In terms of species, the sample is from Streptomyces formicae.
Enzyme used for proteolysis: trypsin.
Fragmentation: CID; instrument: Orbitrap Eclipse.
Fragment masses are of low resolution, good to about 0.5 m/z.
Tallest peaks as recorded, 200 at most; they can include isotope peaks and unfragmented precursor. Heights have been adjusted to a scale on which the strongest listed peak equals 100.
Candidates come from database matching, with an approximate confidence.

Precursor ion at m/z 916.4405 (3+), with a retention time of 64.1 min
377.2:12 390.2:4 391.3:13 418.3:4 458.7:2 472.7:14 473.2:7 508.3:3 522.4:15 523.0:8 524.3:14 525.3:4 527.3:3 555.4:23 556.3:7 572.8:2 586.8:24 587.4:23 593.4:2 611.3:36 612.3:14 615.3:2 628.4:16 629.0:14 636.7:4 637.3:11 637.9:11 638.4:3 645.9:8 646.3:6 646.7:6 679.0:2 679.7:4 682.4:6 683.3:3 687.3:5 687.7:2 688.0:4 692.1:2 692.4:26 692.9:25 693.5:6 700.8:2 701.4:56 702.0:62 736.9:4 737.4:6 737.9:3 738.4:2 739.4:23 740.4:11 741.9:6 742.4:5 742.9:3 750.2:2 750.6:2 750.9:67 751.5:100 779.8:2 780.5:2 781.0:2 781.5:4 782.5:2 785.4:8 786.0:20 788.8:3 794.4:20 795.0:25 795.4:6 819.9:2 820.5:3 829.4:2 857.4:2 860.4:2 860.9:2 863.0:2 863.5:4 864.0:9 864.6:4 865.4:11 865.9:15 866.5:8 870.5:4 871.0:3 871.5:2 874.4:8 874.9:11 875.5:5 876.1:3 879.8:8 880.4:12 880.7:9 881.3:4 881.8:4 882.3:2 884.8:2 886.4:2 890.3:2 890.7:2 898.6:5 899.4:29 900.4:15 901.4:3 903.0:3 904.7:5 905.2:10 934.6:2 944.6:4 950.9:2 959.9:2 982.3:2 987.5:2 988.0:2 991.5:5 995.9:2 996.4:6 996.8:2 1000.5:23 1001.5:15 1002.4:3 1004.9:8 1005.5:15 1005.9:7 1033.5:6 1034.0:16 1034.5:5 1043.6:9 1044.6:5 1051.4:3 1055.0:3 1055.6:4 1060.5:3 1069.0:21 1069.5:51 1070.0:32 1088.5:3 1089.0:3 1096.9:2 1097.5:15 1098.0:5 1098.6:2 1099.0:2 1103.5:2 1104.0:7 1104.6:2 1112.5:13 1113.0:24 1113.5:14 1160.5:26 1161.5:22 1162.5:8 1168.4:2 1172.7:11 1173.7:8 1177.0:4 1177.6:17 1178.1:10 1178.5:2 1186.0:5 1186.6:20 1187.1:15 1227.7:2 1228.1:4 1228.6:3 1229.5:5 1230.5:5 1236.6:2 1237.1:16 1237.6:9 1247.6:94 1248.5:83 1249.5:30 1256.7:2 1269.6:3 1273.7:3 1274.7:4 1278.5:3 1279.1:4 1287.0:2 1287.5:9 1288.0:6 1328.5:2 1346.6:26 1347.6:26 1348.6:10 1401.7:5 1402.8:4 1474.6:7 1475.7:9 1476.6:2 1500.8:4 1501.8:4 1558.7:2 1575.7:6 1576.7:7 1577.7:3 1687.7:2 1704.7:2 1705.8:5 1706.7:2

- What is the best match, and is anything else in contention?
  (tmtpro)-IHPEYVETQVSC(cam)TC(cam)GASFTTR
Conf.: 99%

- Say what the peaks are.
  377.2 y3, 391.3 b4++, 418.3 b1, 472.7 b5++, 522.4 b6++, 524.3 y4, 525.3 y4 13C, 555.4 b2, 556.3 b2 13C, 586.8 b7++, 611.3 y5, 612.3 y5 13C, 637.3 b8++, 682.4 y6, 683.3 y6 13C, 701.4 b9++, 739.4 y7, 740.4 y7 13C, 750.9 b10++, 781.5 b4, 782.5 b4 13C, 794.4 b11++, 865.4 b12-H2O++, 874.9 b12++, 899.4 y8, 900.4 y8 13C, 944.6 b5, 1000.5 y9, 1001.5 y9 13C, 1034.0 b15++, 1043.6 b6, 1044.6 b6 13C, 1069.5 b16++, 1097.5 y19++, 1112.5 b17++, 1160.5 y10, 1161.5 y10 13C, 1172.7 b7, 1173.7 b7 13C, 1186.0 b18++, 1237.1 b19++, 1247.6 y11, 1248.5 y11 13C, 1273.7 b8, 1346.6 y12, 1347.6 y12 13C, 1401.7 b9, 1402.8 b9 13C, 1474.6 y13, 1500.8 b10, 1501.8 b10 13C, 1575.7 y14, 1576.7 y14 13C, 1704.7 y15

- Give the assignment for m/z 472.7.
  m/z 472.7 is due to b5++, that is, the first 5 residues (IHPEY), charge 2+.